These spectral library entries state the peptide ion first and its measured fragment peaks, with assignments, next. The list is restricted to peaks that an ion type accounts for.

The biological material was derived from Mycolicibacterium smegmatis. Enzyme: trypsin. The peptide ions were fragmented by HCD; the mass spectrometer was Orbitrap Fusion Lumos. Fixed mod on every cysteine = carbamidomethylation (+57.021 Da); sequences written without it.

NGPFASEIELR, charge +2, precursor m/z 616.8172
(964.505, 26) = y8
(817.437, 78) = y7
(746.402, 100) = y6
(531.284, 46) = y9^2
(399.166, 22) = b4-17
(356.217, 12) = int(IEL)
(288.202, 22) = y2
(252.097, 22) = b3-17
(120.080, 20) = immonium F
Certainty: near certain, 99%